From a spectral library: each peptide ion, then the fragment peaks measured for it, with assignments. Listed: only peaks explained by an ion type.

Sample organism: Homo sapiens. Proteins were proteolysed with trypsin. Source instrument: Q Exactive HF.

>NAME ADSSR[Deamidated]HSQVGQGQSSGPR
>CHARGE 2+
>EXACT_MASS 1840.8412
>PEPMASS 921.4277
175.119,3 (y1)
225.098,5 (internal HS)
272.171,3 (y2)
274.103,3 (b3)
329.193,7 (y3)
343.125,11 (b4-H2O)
361.135,6 (b4)
416.224,5 (y4)
452.229,3 (internal HSQV)
503.258,9 (y5)
518.220,3 (b5)
627.286,5 (a6)
631.315,3 (y6)
638.254,6 (b6-NH3)
653.815,12 (y13-H2O 2+)
655.279,8 (b6)
662.821,74 (y13 2+)
688.337,17 (y7)
725.287,5 (b7-NH3)
732.852,4 (y14-NH3 2+)
741.366,4 (y14 2+)
742.310,6 (b7)
784.878,3 (y15 2+)
816.396,7 (y8)
819.391,3 (y16-H2O 2+)
819.884,14 (y16-NH3 2+)
828.396,23 (y16 2+)
852.360,3 (b8-H2O)
853.347,5 (b8-NH3)
856.395,3 (y9-NH3)
870.370,8 (b8)
873.417,56 (y9)
912.425,19 (p-H2O 2+)
912.915,100 (p-NH3 2+)
952.413,7 (b9-NH3)
969.437,14 (b9)
972.485,24 (y10)
1083.520,3 (y11-NH3)
1100.543,20 (y11)
1137.499,2 (b11-NH3)
1154.525,4 (b11)
1170.553,2 (y12-NH3)
1187.577,54 (y12)
1306.624,3 (y13-H2O)
1324.636,58 (y13)
Certainty: probable, 90%

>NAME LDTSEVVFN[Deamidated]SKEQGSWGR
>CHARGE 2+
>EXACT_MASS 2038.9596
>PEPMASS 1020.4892
175.119,28 (y1)
199.072,9 (internal DT-H2O)
217.082,11 (internal DT)
229.119,16 (b2)
232.141,9 (y2)
300.118,11 (internal TSE-H2O)
316.152,13 (internal SEV)
318.133,10 (internal TSE)
330.167,17 (b3)
399.190,14 (b4-H2O)
417.199,19 (b4)
433.159,13 (internal DTSE)
528.229,27 (b5-H2O)
546.241,24 (b5)
562.278,14 (y5)
627.300,21 (b6-H2O)
645.308,38 (b6)
690.336,12 (y6)
744.387,8 (b7)
819.381,15 (y7)
947.469,9 (y8)
1034.498,85 (y9)
1149.528,78 (y10)
1278.595,10 (y11-H2O)
1296.597,100 (y11)
1395.669,61 (y12)
1494.735,19 (y13)
Certainty: secure, 99%